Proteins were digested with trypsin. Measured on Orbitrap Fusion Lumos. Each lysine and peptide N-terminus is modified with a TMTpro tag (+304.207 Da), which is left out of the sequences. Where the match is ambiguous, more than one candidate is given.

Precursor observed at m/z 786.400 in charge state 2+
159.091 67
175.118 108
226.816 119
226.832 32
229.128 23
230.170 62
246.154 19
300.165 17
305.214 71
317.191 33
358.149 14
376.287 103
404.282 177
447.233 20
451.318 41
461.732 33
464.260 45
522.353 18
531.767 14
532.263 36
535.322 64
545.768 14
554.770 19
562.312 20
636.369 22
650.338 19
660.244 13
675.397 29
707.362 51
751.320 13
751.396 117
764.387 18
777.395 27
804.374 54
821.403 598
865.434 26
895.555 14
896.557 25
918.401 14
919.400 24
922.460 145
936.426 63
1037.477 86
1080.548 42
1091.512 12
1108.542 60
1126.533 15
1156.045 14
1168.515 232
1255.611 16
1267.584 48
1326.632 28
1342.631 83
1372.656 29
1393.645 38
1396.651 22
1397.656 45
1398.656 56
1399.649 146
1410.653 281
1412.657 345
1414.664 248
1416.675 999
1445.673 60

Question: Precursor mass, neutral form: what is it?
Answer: The value is 1570.785 Da, the product of (m/z − 1.00728) and 2.

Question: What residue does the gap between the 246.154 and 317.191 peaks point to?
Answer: The interval measures 71.037 and matches alanine (A), residue mass 71.037.

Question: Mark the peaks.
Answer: 175.118 is y(1) +R, 246.154 is y(2) +A, 317.191 is y(3) +A, 464.260 is y(4) +F, 650.338 is y(5) +W, 707.362 is y(6) +G, 821.403 is y(7) +N, 936.426 is y(8) +D, 1037.477 is y(9) +T, 1168.515 is y(10) +M, 404.282 is b(1) +V, 535.322 is b(2) +M, 636.369 is b(3) +T, 751.396 is b(4) +D, 865.434 is b(5) +N, 922.460 is b(6) +G, 1108.542 is b(7) +W, 1255.611 is b(8) +F, 1326.632 is b(9) +A, 229.128 is y(2)-NH3, 300.165 is y(3)-NH3, 447.233 is y(4)-NH3, 804.374 is y(7)-NH3, 919.400 is y(8)-NH3, 1091.512 is b(7)-NH3, 376.287 is a(1), 1080.548 is a(7), 777.395 is prec-H2O++, 358.149 is int(NGW), 159.091 is imm. W, 305.214 is cleaved tag

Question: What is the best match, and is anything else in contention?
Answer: VMTDNGWFAAR
Match confidence: 0.99

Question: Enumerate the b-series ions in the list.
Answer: b1, b2, b3, b4, b5, b6, b7, b8 and b9.